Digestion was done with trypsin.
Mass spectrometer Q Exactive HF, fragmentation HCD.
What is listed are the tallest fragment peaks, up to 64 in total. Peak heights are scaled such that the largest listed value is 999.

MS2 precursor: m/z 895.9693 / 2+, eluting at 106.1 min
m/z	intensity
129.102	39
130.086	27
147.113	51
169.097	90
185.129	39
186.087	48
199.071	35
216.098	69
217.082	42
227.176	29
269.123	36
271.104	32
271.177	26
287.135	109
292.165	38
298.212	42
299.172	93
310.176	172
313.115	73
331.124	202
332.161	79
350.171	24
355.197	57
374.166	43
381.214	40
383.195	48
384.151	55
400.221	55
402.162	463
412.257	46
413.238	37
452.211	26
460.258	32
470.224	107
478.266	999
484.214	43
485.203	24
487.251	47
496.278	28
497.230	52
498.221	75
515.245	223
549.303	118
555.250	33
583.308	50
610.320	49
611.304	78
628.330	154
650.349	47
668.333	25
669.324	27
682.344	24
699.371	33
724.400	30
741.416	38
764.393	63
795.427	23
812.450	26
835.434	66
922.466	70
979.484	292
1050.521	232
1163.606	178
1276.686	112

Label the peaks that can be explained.
y1 147.113, y2 310.176, y3 381.214, y4 478.266, y5 549.303, y6 650.349, y7 764.393, y8 835.434, y9 922.466, y10 979.484, y11 1050.521, y12 1163.606, y13 1276.686, b2 217.082, b3 331.124, b4 402.162, b5 515.245, b6 628.330, b7 741.416, b8 812.450, y1-H2O 129.102, y1-NH3 130.086, y2-H2O 292.165, y4-H2O 460.258, b2-H2O 199.071, b3-H2O 313.115, b4-H2O 384.151, b5-H2O 497.230, b5-NH3 498.221, b6-H2O 610.320, b6-NH3 611.304, b8-NH3 795.427, a4 374.166, a5 487.251, int. AP 169.097, int. AL 185.129, int. NA 186.087, int. TN 216.098, int. LL 227.176, int. TNA-H2O 269.123, int. TNA 287.135, int. ALL 298.212, int. NAL 299.172, int. PAY 332.161, int. TNAL 400.221, int. NALL 412.257

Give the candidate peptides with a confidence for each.
DTNALLLAGSANTAPAYK
Match confidence: very strong